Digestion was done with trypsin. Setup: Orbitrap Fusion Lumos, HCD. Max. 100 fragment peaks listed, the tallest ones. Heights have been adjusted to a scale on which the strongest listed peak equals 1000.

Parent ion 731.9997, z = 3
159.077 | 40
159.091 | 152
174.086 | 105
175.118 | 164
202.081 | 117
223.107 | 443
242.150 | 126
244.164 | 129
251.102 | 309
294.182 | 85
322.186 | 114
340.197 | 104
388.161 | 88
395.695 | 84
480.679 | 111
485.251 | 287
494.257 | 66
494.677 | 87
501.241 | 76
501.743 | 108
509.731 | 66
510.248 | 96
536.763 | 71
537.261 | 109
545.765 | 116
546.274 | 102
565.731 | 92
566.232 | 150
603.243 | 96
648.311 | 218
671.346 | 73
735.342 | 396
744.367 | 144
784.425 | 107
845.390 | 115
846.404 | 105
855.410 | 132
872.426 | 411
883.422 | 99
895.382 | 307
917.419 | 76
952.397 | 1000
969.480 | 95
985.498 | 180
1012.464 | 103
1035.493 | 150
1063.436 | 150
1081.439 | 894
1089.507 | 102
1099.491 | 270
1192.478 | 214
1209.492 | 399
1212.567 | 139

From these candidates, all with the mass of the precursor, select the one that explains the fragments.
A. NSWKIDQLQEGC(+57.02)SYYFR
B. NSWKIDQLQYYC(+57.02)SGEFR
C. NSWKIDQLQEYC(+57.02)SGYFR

Select A (NSWKIDQLQEGC(+57.02)SYYFR). b and y ions matched to peaks: 14 for A, 9 for B and 11 for C.

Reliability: fairly confident, 90%
Peak labels: 952.397 y7; 1081.439 y8; 223.107 SY-CO internal; 872.426 b7; 1209.492 y9; 735.342 y5; 251.102 SY internal; 895.382 y6; 485.251 y3; 648.311 y4; 1192.478 y9-NH3; 985.498 b8; 175.118 y1; 159.091 immonium W; 1063.436 y8-H2O; 744.367 b6; 242.150 QL internal; 202.081 b2; 322.186 y2; 174.086 a2; 388.161 b3